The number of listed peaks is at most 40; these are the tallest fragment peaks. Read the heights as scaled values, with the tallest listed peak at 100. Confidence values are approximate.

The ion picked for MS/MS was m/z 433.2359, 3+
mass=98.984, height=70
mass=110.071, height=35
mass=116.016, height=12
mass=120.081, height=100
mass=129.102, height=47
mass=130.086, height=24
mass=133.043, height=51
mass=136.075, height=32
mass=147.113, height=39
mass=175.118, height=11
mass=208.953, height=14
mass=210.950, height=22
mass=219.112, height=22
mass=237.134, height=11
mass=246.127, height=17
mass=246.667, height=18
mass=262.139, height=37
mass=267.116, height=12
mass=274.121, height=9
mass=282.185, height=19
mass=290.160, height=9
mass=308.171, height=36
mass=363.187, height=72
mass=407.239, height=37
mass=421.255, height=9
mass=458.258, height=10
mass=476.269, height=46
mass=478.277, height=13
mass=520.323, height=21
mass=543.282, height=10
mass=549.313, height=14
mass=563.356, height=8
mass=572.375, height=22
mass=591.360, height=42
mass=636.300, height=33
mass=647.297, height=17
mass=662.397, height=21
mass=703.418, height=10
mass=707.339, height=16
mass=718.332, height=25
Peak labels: 147.113: y1 +K, 262.139: y2 +D, 363.187: y3 +T, 476.269: y4 +L, 636.300: y5 +C[Carbamidomethyl], 707.339: y6 +A, 308.171: b3 +GIH, 407.239: b4 +V, 520.323: b5 +L, 591.360: b6 +A, 662.397: b7 +A, 129.102: y1-H2O, 130.086: y1-NH3, 458.258: y4-H2O, 290.160: b3-H2O, 237.134: int HV, 246.127: int C[Carbamidomethyl]L-CO, 274.121: int C[Carbamidomethyl]L, 421.255: int HVLA, 110.071: Imm-H, 133.043: Imm-C(cam)
Call: GIHVLAAC[Carbamidomethyl]LTDK (confidence 99%)
Molecular formula: C56H96N16O17S | Calculated mass: 1296.6860 Da | Share of listed intensity explained: 58% | Cleavages seen: 9 of 11 | Precursor neutral mass: 1296.686 Da | Residues whose order the peaks leave open: G1-H3

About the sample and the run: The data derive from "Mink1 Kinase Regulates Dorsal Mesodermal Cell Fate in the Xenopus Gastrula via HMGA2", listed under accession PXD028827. The biological source of the sample is Xenopus tropicalis. Recorded for this sample: material: whole embryo lysate, soluble fraction; genotype: wild type; treatment: uninjected control; time: stage 10. Measured on LTQ Orbitrap Elite.